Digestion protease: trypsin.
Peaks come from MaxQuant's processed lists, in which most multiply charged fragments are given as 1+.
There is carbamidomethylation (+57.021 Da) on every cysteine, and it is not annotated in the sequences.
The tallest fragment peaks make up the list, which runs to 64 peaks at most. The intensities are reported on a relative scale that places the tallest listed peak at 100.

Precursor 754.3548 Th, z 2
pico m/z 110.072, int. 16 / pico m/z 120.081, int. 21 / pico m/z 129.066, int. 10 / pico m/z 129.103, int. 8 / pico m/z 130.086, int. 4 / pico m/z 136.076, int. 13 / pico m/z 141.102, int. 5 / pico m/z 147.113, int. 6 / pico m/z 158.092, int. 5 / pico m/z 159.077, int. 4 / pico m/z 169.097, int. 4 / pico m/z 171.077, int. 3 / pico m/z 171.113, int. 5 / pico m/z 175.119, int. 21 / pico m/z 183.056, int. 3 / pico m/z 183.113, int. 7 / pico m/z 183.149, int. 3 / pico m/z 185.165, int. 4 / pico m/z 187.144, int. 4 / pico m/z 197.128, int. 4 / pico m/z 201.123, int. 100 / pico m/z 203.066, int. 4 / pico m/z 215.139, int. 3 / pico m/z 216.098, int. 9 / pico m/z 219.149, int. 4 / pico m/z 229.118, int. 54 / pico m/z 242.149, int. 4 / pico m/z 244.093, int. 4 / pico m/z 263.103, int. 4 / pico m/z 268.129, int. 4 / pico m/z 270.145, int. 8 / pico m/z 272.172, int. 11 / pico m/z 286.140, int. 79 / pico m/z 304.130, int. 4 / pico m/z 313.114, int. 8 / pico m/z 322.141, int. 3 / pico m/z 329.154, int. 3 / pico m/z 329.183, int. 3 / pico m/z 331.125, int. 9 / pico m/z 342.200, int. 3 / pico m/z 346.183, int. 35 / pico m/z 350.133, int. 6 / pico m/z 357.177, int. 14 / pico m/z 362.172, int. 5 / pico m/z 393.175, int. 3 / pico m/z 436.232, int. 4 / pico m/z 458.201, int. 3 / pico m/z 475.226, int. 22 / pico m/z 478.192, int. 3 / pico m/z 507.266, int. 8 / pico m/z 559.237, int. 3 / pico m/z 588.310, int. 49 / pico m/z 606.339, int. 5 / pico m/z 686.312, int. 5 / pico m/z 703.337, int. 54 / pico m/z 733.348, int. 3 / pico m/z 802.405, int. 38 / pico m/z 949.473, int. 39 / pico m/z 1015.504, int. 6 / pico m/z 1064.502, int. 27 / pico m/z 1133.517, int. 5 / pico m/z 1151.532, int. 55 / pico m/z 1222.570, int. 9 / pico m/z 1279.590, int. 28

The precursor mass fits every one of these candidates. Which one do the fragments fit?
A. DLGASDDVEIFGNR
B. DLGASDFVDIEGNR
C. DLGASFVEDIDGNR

B, i.e. DLGASDFVDIEGNR.

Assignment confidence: 0.99
Interpreted peaks:
| m/z | ion |
|---|---|
| 175.119 | y1 |
| 346.183 | y3 |
| 475.226 | y4 |
| 588.310 | y5 |
| 703.337 | y6 |
| 802.405 | y7 |
| 949.473 | y8 |
| 1064.502 | y9 |
| 1151.532 | y10 |
| 1222.570 | y11 |
| 1279.590 | y12 |
| 229.118 | b2 |
| 286.140 | b3 |
| 357.177 | b4 |
| 559.237 | b6 |
| 158.092 | y1-17 |
| 329.154 | y3-17 |
| 458.201 | y4-17 |
| 686.312 | y6-17 |
| 1133.517 | y10-18 |
| 268.129 | b3-18 |
| 201.123 | a2 |
| 329.183 | a4 |
| 129.066 | int GA |
| 159.077 | int AS |
| 171.113 | int LG |
| 203.066 | int SD |
| 216.098 | int GAS |
| 242.149 | int LGA |
| 263.103 | int DF |
| 331.125 | int GASD |
| 350.133 | int SDF |
| 362.172 | int DFV |
| 120.081 | imm(F) |